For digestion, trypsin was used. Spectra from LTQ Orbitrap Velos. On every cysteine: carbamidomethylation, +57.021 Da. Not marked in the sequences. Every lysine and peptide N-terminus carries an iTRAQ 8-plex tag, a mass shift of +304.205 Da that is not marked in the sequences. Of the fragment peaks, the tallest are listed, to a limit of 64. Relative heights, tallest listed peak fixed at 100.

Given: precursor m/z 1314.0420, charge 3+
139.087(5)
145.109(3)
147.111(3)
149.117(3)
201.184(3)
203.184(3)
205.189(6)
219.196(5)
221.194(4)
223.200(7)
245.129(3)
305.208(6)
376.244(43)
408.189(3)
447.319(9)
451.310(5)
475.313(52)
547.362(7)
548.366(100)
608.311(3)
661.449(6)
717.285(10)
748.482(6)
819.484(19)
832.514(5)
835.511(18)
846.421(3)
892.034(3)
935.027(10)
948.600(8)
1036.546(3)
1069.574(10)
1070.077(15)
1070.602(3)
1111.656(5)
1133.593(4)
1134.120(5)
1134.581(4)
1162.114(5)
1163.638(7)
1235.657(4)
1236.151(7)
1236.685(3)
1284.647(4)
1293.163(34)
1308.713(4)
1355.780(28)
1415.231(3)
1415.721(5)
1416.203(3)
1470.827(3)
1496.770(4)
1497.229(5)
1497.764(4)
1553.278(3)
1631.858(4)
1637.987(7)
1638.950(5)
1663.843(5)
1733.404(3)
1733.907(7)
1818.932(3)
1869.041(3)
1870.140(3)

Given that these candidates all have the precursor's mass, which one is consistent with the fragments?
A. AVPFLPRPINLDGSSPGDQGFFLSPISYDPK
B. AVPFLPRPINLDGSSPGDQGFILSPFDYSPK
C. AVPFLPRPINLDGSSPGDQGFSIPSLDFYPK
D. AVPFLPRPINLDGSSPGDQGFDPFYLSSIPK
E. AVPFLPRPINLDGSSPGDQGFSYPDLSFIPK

D, peptide AVPFLPRPINLDGSSPGDQGFDPFYLSSIPK. In terms of matched b and y ions, the counts are 16 for A, 16 for B, 16 for C, 26 for D and 17 for E.

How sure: 99%
Fragment matches: 548.366 (y2+), 475.313 (b2+), 376.244 (b1+), 1293.163 (b22++), 1355.780 (y9+), 819.484 (b12++), 835.511 (y5+), 1070.077 (b18++ 13C), 1069.574 (b18++), 935.027 (b15++), 447.319 (a2+), 948.600 (y6+), 1236.151 (b21++ 13C), 1733.907 (y29++ 13C), 1637.987 (b12+), 305.208 (whole tag), 748.482 (y4+), 661.449 (y3+), 1415.721 (b24++ 13C), 832.514 (b5+), 451.310 (y1+), 1111.656 (y7+), 1162.114 (b20++), 1235.657 (b21++), 1497.764 (y25-NH3++), 1496.770 (b25++), 1284.647 (b22-NH3++), 1133.593 (b19++), 408.189 (int(PFY)), 1470.827 (y10+), 245.129 (int(PF)), 1733.404 (y29++), 1869.041 (b15+), 1036.546 (y16++), 1415.231 (b24++), 1553.278 (b26++)